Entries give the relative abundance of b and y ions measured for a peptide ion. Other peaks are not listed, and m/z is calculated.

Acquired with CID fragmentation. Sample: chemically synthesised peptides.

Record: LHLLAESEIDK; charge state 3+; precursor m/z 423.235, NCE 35
126.079   1 b2++,
147.113   8 y1,
182.621   1 b3++,
188.116   1 y3++,
239.163   1 b4++,
251.150   16 b2,
252.637   9 y4++,
262.140   22 y2,
274.681   38 b5++,
296.153   90 y5++,
339.203   86 b6++,
360.674   22 y6++,
364.234   12 b3,
375.224   70 y3,
382.719   33 b7++,
396.193   13 y7++,
447.240   40 b8++,
477.318   34 b4,
504.266   53 y4,
509.277   3 y9++,
548.355   54 b5,
561.295   18 b10++,
577.806   2 y10++,
591.298   100 y5,
677.398   46 b6,
720.341   15 y6,
764.430   4 b7,
791.378   2 y7,
893.473   2 b8

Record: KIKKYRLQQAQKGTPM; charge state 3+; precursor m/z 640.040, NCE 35
242.186   5 b2,
247.111   38 y2,
267.141   2 y5++,
331.171   2 y6++,
331.223   2 b5++,
348.159   2 y3,
370.281   6 b3,
405.180   2 y4,
409.274   2 b6++,
465.816   1 b7++,
498.376   7 b4,
529.845   7 b8++,
533.275   8 y5,
551.290   5 y10++,
593.875   8 b9++,
629.340   13 y11++,
629.393   13 b10++,
661.334   18 y6,
661.440   18 b5,
693.422   22 b11++,
710.872   26 y12++,
732.371   3 y7,
757.470   25 b12++,
774.919   54 y13++,
785.981   12 b13++,
817.541   5 b6,
836.504   79 b14++,
838.967   100 y14++,
860.429   3 y8,
885.031   3 b15++,
895.509   50 y15++,
930.625   2 b7,
1058.683   2 b8,
1101.572   1 y10,
1186.742   1 b9,
1257.673   2 y11,
1257.779   2 b10,
1385.838   1 b11,
1420.737   1 y12

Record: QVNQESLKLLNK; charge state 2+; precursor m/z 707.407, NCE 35
228.134   10 b2,
261.156   48 y2,
342.177   14 b3,
374.240   34 y3,
408.271   2 y7++,
464.248   4 b8++,
470.236   13 b4,
472.792   3 y8++,
487.324   83 y4,
520.790   5 b9++,
536.822   9 y9++,
577.332   5 b10++,
593.843   100 y10++,
599.278   20 b5,
615.419   52 y5,
634.354   42 b11++,
643.377   27 y11++,
686.310   10 b6,
728.503   21 y6,
799.394   24 b7,
815.535   85 y7,
927.489   20 b8,
944.578   55 y8,
1040.573   27 b9,
1072.636   18 y9,
1153.658   45 b10,
1186.679   74 y10,
1267.700   15 b11,
1285.747   8 y11

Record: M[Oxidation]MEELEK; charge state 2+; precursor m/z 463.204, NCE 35
147.113   12 y1,
259.645   3 y4++,
276.155   9 y2,
279.083   18 b2,
324.166   1 y5++,
389.239   16 y3,
408.126   10 b3,
518.282   49 y4,
537.168   9 b4,
647.325   100 y5,
650.252   13 b5,
778.365   23 y6,
779.295   26 b6

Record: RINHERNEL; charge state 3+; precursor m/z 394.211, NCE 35
132.102   4 y1,
261.145   33 y2,
261.151   33 b4++,
266.148   4 y4++,
325.672   26 b5++,
330.669   7 y5++,
375.187   4 y3,
384.235   54 b3,
399.199   2 y6++,
456.220   2 y7++,
460.744   19 b7++,
512.762   2 y8++,
521.294   11 b4,
525.265   100 b8++,
531.289   41 y4,
650.337   2 b5,
660.331   29 y5,
797.390   1 y6,
911.433   1 y7

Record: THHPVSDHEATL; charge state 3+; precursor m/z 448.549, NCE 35
132.102   5 y1,
188.590   1 b3++,
233.150   15 y2,
237.116   1 b4++,
239.114   11 b2,
285.648   1 y5++,
286.651   14 b5++,
304.187   1 y3,
330.167   2 b6++,
376.173   21 b3,
386.677   2 y7++,
387.680   2 b7++,
433.229   12 y4,
456.210   5 b8++,
473.226   1 b4,
484.738   16 y9++,
520.731   15 b9++,
553.267   3 y10++,
556.249   65 b10++,
570.288   1 y5,
572.294   1 b5,
606.773   100 b11++,
621.797   3 y11++,
659.326   1 b6,
685.315   1 y6,
772.347   15 y7,
774.353   1 b7,
871.416   1 y8,
911.412   1 b8

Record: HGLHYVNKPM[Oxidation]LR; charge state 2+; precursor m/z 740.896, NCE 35
288.203   1 y2,
308.172   29 b3,
354.185   4 b6++,
411.206   1 b7++,
435.238   10 y3,
437.252   8 y7++,
445.231   42 b4,
475.254   2 b8++,
518.784   6 y8++,
532.291   71 y4,
587.313   57 y9++,
608.294   70 b5,
643.856   47 y10++,
653.840   20 b11++,
660.386   30 y5,
672.366   100 y11++,
707.362   86 b6,
774.429   53 y6,
821.405   29 b7,
873.497   69 y7,
949.500   65 b8,
1036.561   92 y8,
1046.553   1 b9,
1173.620   80 y9,
1193.588   3 b10,
1286.704   9 y10,
1306.672   15 b11,
1343.725   4 y11

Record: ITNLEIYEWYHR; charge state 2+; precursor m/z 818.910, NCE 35
312.178   5 y2,
329.182   8 b3,
442.266   5 b4,
475.241   18 y3,
477.217   3 y6++,
571.309   22 b5,
598.280   5 y8++,
661.320   39 y4,
711.844   45 y10++,
731.854   10 b11++,
762.367   61 y11++,
790.363   100 y5,
847.456   5 b7,
953.426   79 y6,
976.499   10 b8,
1066.510   68 y7,
1162.578   4 b9,
1195.553   46 y8,
1308.637   3 y9,
1325.641   2 b10,
1422.680   5 y10,
1462.700   14 b11

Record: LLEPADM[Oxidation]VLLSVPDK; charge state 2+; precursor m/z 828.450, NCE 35
262.140   1 y2,
356.218   13 b3,
359.193   50 y3,
386.234   1 y7++,
435.768   1 y8++,
453.271   1 b4,
458.261   17 y4,
509.286   1 y9++,
524.308   2 b5,
545.293   27 y5,
566.800   1 y10++,
602.318   1 y11++,
639.335   5 b6,
650.844   100 y12++,
658.377   13 y6,
715.366   43 y13++,
771.461   11 y7,
771.908   11 y14++,
786.370   2 b7,
870.529   4 y8,
885.439   6 b8,
998.523   9 b9,
1017.565   8 y9,
1111.607   17 b10,
1132.592   6 y10,
1198.639   10 b11,
1203.629   3 y11,
1297.707   17 b12,
1300.682   92 y12,
1394.760   1 b13,
1429.724   7 y13,
1509.787   1 b14

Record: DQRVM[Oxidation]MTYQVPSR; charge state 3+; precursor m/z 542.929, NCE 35
175.119   14 y1,
180.106   2 y3++,
244.093   8 b2,
250.135   1 b4++,
262.151   4 y2,
293.669   7 y5++,
323.652   6 b5++,
359.204   59 y3,
375.201   15 y6++,
389.173   7 b6++,
400.194   10 b3,
425.725   11 y7++,
439.697   30 b7++,
458.272   36 y4,
491.245   21 y8++,
499.262   27 b4,
521.228   100 b8++,
564.762   5 y9++,
585.258   42 b9++,
586.331   68 y5,
614.297   14 y10++,
634.792   50 b10++,
646.298   13 b5,
683.318   15 b11++,
692.347   21 y11++,
726.834   11 b12++,
749.394   24 y6,
756.377   5 y12++,
777.338   7 b6,
850.442   5 y7,
878.386   9 b7,
981.482   3 y8,
1041.449   2 b8,
1169.508   1 b9,
1227.586   1 y10,
1268.576   1 b10

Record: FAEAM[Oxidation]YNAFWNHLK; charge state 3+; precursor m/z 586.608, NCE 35
199.132   1 y3++,
219.113   23 b2,
256.153   1 y4++,
260.197   3 y2,
348.155   9 b3,
349.193   4 y5++,
397.256   4 y3,
419.193   3 b4,
422.727   9 y6++,
458.245   17 y7++,
511.299   15 y4,
515.267   10 y8++,
596.799   11 y9++,
670.316   31 y10++,
697.378   31 y5,
705.835   100 y11++,
729.291   10 b6,
749.814   7 b12++,
805.875   96 y13++,
806.356   96 b13++,
843.334   6 b7,
844.446   14 y6,
914.371   8 b8,
915.484   8 y7,
1029.526   2 y8,
1061.440   3 b9,
1192.590   2 y9,
1247.519   1 b10,
1339.625   1 y10,
1410.662   1 y11

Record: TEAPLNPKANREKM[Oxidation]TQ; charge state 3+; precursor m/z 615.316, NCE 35
231.098   10 b2,
248.124   1 y2,
302.135   5 b3,
395.159   1 y3,
399.187   1 b4,
426.235   1 b8++,
461.724   1 y7++,
461.753   1 b9++,
497.243   1 y8++,
512.271   1 b5,
523.254   1 y4,
561.290   1 y9++,
596.825   1 b11++,
609.817   1 y10++,
626.314   1 b6,
652.297   1 y5,
661.347   1 b12++,
666.838   4 y11++,
723.367   4 b7,
723.380   4 y12++,
725.394   1 b13++,
771.906   86 y13++,
798.912   6 b14++,
807.425   100 y14++,
808.398   23 y6,
849.436   1 b15++,
851.462   1 b8,
871.946   3 y15++,
922.441   1 y7,
922.499   1 b9,
993.478   1 y8,
1036.542   1 b10,
1218.626   1 y10,
1332.669   1 y11